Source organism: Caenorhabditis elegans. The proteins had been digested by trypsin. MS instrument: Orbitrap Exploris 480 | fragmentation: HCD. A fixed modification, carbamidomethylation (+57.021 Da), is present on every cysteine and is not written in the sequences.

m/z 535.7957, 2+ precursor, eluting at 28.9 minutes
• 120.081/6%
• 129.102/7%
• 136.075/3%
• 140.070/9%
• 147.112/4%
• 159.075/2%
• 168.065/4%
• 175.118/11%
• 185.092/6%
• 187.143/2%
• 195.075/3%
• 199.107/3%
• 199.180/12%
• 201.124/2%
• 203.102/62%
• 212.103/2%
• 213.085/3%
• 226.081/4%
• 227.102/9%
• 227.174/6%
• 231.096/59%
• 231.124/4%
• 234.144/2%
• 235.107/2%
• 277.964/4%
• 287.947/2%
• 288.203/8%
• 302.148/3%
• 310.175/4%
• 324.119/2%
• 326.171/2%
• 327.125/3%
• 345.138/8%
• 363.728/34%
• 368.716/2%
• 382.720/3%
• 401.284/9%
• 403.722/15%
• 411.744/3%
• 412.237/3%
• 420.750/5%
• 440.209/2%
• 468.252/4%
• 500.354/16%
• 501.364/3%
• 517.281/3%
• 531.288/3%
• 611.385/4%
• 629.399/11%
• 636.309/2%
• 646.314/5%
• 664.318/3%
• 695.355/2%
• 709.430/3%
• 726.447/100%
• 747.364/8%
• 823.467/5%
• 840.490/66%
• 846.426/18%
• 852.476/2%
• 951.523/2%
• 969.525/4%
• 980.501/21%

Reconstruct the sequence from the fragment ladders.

In neutral form, the 2+ precursor at m/z 535.7957 has a mass of 1069.577 Da.

Reading from the C-terminal end, the y series starts at water plus a proton (19.018):
y1 175.118: +156.100 = R
y2 288.203: +113.085 = L/I
y3 401.284: +113.081 = L/I
y4 500.354: +99.070 = V
y5 629.399: +129.045 = E
y6 726.447: +97.048 = P
y7 840.490: +114.043 = N
y8 969.525: +129.035 = E
Subtract the last y ion from the whole peptide (MH+): 101.06 = T

b ions, from the N-terminus, starting at a proton (1.007):
b2 231.096: +230.089 = a mass that would fit E + T
b3 345.138: +114.042 = N

Match = TENPEVIIR, mass (calc.) = 1069.577 Da. Telling L from I takes more than these masses.

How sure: 0.99
Matched peaks: y1 +R 175.118, y2 +I 288.203, y3 +I 401.284, y4 +V 500.354, y5 +E 629.399, y6 +P 726.447, y6++ 363.728, y7 +N 840.490, y7++ 420.750, y8 +E 969.525, b2 +TE 231.096, b3 +N 345.138, y5-H2O 611.385, y7-NH3 823.467, y7-H2O++ 411.744, y7-NH3++ 412.237, y8-H2O 951.523, b2-H2O 213.085, b3-H2O 327.125, a2 203.102, int. PE-CO 199.107, int. II-CO 199.180, int. NP 212.103, int. PE 227.102, int. II 227.174, int. PEV 326.171, int. NPEV 440.209